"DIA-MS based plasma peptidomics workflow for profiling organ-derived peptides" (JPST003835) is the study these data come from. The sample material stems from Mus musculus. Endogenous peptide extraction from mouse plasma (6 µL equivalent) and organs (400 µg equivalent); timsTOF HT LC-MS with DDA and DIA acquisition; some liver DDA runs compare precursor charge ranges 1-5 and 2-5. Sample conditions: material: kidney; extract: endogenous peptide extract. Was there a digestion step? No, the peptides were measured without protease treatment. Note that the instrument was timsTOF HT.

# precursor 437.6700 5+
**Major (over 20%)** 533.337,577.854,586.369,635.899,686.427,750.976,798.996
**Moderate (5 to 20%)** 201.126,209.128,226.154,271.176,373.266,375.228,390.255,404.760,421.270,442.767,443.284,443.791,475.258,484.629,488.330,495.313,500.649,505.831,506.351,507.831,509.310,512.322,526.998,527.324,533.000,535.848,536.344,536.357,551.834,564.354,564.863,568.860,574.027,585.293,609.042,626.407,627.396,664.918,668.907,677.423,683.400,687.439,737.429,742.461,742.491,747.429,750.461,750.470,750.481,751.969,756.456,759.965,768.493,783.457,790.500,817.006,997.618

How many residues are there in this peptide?
Its length is 19 residues.

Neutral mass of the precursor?
The m/z less the proton mass (1.00728), all multiplied by 5, is 2183.314 Da.

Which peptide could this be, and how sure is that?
{"FVLDLPKTVTGKIERAKLR": "confident"}

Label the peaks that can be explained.
y7++ (443.28) | y10++ (586.37) | y11++ (635.90) | y12++ (686.43) | y13++ (750.47) | y13+++ (500.65) | y14++ (799.00) | y14+++ (533.00) | y16+++ (609.04) | b4 (475.26) | y2-NH3 (271.18) | y5-NH3 (626.41) | y9-NH3++ (527.32) | y10-NH3++ (577.85) | y12-H2O++ (677.42) | internal PK (226.15)

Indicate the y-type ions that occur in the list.
y7, y10, y11, y12, y13, y14 and y16.